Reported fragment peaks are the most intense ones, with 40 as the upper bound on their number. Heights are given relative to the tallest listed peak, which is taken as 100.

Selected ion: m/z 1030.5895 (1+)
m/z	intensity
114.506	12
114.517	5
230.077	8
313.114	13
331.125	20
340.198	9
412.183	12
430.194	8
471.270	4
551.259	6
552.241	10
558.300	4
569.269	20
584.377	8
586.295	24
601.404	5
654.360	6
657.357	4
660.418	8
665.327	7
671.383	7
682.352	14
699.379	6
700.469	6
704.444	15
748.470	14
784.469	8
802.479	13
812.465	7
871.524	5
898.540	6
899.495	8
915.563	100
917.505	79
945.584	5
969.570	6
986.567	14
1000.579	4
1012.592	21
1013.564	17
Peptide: DNTVRIISL (0.99)
Elemental formula: C44H79N13O15; Monoisotopic mass: 1029.5819 Da; Error: +0.4 ppm; Intensity explained: 53%; Cleavages seen: 8 of 8; Source protein: Splicing factor 3B subunit 3 (SF3B3, Q15393); Protein positions: 611-619; Order not fixed by the main ion series: none
Assigned peaks:
114.506	12	unassigned
114.517	5	unassigned
230.077	8	b2
313.114	13	unassigned
331.125	20	b3
340.198	9	unassigned
412.183	12	b4-H2O
430.194	8	b4
471.270	4	int(NTVR)
551.259	6	unassigned
552.241	10	unassigned
558.300	4	a5
569.269	20	b5-NH3
584.377	8	y5-NH3
586.295	24	b5
601.404	5	y5
654.360	6	unassigned
657.357	4	unassigned
660.418	8	unassigned
665.327	7	unassigned
671.383	7	a6
682.352	14	b6-NH3
699.379	6	b6
700.469	6	y6
704.444	15	unassigned
748.470	14	unassigned
784.469	8	a7
802.479	13	unassigned
812.465	7	b7
871.524	5	unassigned
898.540	6	y8-NH3
899.495	8	b8
915.563	100	y8
917.505	79	unassigned
945.584	5	unassigned
969.570	6	unassigned
986.567	14	unassigned
1000.579	4	unassigned
1012.592	21	unassigned
1013.564	17	precursor-NH3

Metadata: The specimen is from Homo sapiens. The study profiles HLA class I and class II (HLA-DR) ligandomes of primary acute myeloid leukemia tumor samples and two AML cell lines to look for endogenous neoantigens from recurrent shared mutations such as NPM1. Thirteen patient PBMC samples were each measured three times with complementary acquisition methods on an Orbitrap Elite, and the cell lines were measured on a Fusion Lumos. Note that the peptides were measured with no protease digestion. Fragmentation method: HCD.